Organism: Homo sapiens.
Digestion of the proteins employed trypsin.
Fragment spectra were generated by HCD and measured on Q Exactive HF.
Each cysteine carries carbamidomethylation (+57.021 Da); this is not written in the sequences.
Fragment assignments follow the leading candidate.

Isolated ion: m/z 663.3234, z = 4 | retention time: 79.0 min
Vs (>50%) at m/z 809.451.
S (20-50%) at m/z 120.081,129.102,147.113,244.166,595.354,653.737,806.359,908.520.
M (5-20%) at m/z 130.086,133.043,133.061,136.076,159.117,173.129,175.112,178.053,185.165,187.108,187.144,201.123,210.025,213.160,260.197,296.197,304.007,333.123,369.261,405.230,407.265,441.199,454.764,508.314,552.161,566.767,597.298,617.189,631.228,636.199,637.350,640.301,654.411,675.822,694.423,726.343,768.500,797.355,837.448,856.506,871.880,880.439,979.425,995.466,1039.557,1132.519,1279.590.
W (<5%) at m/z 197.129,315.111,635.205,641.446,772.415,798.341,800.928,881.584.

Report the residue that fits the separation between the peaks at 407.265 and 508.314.
The observed gap, 101.049, agrees with the residue mass of threonine (T), 101.048.

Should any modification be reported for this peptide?
No modifications to list.

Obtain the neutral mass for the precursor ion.
The value is 2649.264 Da, the product of (m/z − 1.00728) and 4.

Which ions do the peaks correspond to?
y(1) +K at 147.11, y(2) +L at 260.20, y(3) +F at 407.27, y(4) +T at 508.31, y(5) +E at 637.35, y(7) +NE at 880.44, y(8) +D at 995.47, y(9) +H at 1132.52, y(9)^2 at 566.77, y(10) +F at 1279.59, y(10)^2 at 640.30, y(11)^2 +A at 675.82, y(12)^2 +T at 726.34, y(13)^2 +C at 806.36, y(14)^2 +M at 871.88, b(2) +LV at 213.16, b(3) +R at 369.26, b(5) +PE at 595.35, b(6) +V at 694.42, b(7) +D at 809.45, b(7)^2 at 405.23, b(8) +V at 908.52, b(8)^2 at 454.76, b(9) +M at 1039.56, y(1)-H2O at 129.10, y(1)-NH3 at 130.09, y(13)-H2O^2 at 797.36, a(2) at 185.17, CTA-H2O internal at 315.11, CTA internal at 333.12, PEVD internal at 441.20, immonium F at 120.08, immonium C(cam) at 133.04

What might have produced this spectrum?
{"LVRPEVDVMCTAFHDNEETFLK": "99%"}

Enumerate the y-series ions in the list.
y1, y2, y3, y4, y5, y7, y8, y9, y10, y11, y12, y13 and y14.